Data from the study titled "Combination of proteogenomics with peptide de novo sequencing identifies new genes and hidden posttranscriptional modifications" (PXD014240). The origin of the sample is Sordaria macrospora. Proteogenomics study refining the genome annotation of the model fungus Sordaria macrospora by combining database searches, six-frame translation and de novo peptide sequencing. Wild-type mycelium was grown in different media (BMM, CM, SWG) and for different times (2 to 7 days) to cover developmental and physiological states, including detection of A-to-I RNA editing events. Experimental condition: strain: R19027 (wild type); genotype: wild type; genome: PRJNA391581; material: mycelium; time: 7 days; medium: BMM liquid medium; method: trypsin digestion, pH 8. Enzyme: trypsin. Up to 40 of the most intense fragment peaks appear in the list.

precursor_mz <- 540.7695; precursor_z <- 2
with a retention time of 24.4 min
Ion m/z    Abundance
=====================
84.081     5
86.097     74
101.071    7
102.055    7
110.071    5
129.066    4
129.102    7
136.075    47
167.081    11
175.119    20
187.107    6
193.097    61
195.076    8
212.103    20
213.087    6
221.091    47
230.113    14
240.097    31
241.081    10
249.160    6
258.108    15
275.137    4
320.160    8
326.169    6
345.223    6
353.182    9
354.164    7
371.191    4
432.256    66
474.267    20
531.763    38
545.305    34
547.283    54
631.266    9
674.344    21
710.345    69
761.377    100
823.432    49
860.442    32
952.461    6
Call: GYVSEAGLER
Match confidence: 99%
Elemental formula: C46H73N13O17 | Explained intensity: 60% | Bond coverage: 6 of 9 | Protein's organism: Sordaria macrospora | Neutral mass: 1079.524 Da | Order not fixed by the main ion series: G1-Y2, G7-E9
Assigned peaks: 761.38 y7; 86.10 immonium L/I; 193.10 a2; 221.09 b2; 136.08 immonium Y; 531.76 parent-H2O++; 545.31 y5; 860.44 y8; 240.10 int. EAG-H2O; 674.34 y6; 175.12 y1; 474.27 y4; 258.11 int. EAG; 320.16 b3; 102.06 immonium E; 101.07 int. AG-CO; 187.11 int. VS; 371.19 int. EAGL; 129.07 int. AG